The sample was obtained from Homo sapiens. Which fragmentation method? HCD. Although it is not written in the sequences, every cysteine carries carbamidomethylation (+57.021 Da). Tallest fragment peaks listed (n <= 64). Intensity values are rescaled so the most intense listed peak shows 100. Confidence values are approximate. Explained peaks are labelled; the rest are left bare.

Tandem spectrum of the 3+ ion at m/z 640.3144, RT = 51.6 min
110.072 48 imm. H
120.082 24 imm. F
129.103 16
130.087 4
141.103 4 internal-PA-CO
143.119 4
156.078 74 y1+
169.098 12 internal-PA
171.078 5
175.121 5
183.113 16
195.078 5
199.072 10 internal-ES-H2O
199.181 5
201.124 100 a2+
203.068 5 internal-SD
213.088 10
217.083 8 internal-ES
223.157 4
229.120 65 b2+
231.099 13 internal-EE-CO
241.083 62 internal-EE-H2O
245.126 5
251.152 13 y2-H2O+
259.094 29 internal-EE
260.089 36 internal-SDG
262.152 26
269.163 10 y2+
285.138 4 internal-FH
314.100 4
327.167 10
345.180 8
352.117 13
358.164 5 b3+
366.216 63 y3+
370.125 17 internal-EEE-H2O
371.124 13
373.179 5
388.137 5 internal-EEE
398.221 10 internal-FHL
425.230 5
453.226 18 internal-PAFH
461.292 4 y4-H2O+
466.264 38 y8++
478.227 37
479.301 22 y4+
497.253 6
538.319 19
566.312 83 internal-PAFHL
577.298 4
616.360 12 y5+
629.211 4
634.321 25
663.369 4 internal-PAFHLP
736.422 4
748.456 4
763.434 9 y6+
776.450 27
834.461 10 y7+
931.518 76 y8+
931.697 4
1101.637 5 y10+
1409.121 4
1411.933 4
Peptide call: VEEEESDGLPAFHLPLH
Estimated probability: 99%
Calculated monoisotopic mass: 1917.9109 Da | Bonds covered: 11 of 16 | From protein: Transcription factor SOX-5 (SOX5, P35711) | Location: 39-55 | Order not fixed by the main ion series: V1-E2, E4-D7, G8-L9